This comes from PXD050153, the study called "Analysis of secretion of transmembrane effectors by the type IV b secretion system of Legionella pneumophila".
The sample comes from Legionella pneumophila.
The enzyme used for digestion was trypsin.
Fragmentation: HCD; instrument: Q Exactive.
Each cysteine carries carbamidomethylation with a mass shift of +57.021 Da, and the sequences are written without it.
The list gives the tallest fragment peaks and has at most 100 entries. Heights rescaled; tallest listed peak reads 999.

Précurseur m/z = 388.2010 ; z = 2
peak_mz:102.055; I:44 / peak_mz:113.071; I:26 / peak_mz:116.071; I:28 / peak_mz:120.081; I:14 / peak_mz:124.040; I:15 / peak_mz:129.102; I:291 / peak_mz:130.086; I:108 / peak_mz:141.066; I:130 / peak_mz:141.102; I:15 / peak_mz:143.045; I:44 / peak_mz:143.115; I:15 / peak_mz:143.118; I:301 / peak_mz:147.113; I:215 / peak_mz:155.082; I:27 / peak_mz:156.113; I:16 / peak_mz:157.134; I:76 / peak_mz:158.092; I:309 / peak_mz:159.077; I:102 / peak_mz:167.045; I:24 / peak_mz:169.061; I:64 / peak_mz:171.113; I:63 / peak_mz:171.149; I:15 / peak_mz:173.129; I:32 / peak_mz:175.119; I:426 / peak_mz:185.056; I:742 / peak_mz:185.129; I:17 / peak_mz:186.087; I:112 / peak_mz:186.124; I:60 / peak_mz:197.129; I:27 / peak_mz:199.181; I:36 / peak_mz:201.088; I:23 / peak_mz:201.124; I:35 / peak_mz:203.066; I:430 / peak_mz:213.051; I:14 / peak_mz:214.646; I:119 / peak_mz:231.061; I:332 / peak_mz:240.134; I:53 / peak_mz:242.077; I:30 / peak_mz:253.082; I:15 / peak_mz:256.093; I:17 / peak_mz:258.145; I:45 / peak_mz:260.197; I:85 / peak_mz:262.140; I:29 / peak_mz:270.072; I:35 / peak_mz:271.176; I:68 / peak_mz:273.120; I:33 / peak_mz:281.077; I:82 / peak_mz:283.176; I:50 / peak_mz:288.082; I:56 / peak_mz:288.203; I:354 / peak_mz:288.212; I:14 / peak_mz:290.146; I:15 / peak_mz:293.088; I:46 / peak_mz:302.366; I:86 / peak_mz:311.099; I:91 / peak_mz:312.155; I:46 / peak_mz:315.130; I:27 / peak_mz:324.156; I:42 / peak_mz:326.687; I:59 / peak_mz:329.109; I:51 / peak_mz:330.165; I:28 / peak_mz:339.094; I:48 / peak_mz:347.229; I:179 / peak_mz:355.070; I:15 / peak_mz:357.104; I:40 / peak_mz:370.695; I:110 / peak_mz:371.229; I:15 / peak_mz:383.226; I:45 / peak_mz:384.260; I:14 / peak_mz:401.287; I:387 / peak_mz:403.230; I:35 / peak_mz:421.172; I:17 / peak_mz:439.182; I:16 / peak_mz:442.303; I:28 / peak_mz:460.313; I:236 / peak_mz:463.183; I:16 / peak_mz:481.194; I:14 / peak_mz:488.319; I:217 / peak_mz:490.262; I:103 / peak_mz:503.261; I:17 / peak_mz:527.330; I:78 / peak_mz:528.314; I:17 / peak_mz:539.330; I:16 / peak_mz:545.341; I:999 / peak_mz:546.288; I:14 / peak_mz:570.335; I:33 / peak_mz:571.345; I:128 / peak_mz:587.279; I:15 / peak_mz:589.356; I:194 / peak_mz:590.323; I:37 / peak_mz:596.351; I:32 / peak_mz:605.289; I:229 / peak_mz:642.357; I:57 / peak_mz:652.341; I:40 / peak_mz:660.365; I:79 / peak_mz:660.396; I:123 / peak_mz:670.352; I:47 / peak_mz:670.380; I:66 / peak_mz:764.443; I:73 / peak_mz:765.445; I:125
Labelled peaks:
m/z 175.12: y1+
m/z 288.20: y2+
m/z 401.29: y3+
m/z 488.32: y4+
m/z 545.34: y5+
m/z 660.37: y6+
m/z 231.06: b2+
m/z 288.08: b3+
m/z 158.09: y1-NH3+
m/z 271.18: y2-NH3+
m/z 384.26: y3-NH3+
m/z 527.33: y5-H2O+
m/z 528.31: y5-NH3+
m/z 642.36: y6-H2O+
m/z 213.05: b2-H2O+
m/z 270.07: b3-H2O+
m/z 357.10: b4-H2O+
m/z 203.07: a2+
m/z 173.13: int. SL-CO
m/z 201.12: int. SL
m/z 240.13: int. GSL-H2O
m/z 258.15: int. GSL
m/z 371.23: int. GSLI
Sequence: DDGSLIR, probability 99%
PTMs: none
Theoretical neutral mass: 774.3872 Da
Precursor error: +0.3 ppm
Explained intensity: 42%
Species: Legionella pneumophila
Measured neutral mass: 774.387 Da
Likely interfering peptide: NAELSIK (2+), giving y1+ 147.11, b2+ 186.09, y2+ 260.20, b3+ 315.13, y3+ 347.23, y4+ 460.31, y5+ 589.36, y6+ 660.40